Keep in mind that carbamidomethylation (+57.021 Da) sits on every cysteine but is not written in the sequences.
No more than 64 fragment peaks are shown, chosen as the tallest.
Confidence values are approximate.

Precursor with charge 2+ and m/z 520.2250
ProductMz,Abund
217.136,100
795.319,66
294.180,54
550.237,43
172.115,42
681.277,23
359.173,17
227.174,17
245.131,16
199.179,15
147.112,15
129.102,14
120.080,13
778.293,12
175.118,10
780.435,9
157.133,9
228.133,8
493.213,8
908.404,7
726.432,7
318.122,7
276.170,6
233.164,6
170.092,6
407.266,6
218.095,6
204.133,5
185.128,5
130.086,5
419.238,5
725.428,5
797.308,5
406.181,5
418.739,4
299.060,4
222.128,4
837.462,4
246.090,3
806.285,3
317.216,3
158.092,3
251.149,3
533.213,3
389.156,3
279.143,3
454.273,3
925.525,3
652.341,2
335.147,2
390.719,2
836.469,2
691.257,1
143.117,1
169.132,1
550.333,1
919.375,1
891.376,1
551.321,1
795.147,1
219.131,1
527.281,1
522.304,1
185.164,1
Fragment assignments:
  175.118 y1
  335.147 y2
  406.181 y3
  493.213 y4
  550.237 y5
  681.277 y6
  795.319 y7
  908.404 y8
  245.131 b2
  359.173 b3
  158.092 y1-NH3
  318.122 y2-NH3
  389.156 y3-NH3
  533.213 y5-NH3
  778.293 y7-NH3
  891.376 y8-NH3
  217.136 a2
  218.095 int NM-CO
  228.133 int IN
  246.090 int NM
Putative peptide: MINMGSACR
Assignment confidence: firm
Mass error: -5.2 ppm
Intensity explained: 53%
Protein's organism: Mus musculus
Neutral mass: 1038.435 Da
Residues whose order the peaks leave open: none

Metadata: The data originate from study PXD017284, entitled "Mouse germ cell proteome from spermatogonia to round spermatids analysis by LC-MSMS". Organism: Mus musculus. The sample: material: male germ cells; fraction: fraction 5. Enzyme used for proteolysis: trypsin. Instrument and fragmentation method: Q Exactive HF, HCD.